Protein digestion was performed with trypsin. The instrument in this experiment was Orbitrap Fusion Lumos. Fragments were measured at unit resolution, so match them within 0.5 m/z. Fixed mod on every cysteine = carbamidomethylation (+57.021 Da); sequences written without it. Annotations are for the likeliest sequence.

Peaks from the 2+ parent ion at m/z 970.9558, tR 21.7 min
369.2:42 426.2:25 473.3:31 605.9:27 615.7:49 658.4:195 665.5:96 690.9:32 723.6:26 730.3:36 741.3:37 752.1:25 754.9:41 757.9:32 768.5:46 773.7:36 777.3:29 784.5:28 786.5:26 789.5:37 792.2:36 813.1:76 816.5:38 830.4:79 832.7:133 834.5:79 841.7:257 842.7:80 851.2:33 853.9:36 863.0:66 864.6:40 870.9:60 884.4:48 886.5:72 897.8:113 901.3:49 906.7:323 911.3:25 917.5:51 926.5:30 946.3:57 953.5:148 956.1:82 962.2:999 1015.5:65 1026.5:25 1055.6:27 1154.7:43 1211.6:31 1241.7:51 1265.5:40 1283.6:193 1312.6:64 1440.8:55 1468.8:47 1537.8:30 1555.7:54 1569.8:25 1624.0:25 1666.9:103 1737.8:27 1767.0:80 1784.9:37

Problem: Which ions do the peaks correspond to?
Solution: y3-NH3 369.2, y4 473.3, y6 658.4, y12^2 or b6-H2O 665.5, y8 886.5, y16^2 906.7, b8 926.5, p-H2O^2 962.2, y9 1015.5, b9 1055.6, y11-NH3 1241.7, b11-H2O 1265.5, b11 1283.6, b13 1468.8, b14-H2O 1537.8, b14 1555.7, y14-NH3 1569.8, y15-NH3 1666.9, b16 1767.0

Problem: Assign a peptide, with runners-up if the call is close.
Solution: EQPQEASREVEGQSPNR, 0.99

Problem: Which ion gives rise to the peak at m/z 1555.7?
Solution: Peak at m/z 1555.7, assigned b14: the first 14 residues (EQPQEASREVEGQS), charge 1+.

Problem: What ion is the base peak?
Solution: Ion: p-H2O^2. m/z: 962.2. Corresponds to the whole peptide after loss of water.

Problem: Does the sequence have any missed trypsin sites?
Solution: Cleavage was missed after R8, for a total of 1.

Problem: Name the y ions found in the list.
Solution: y4, y6, y8, y9 and y16.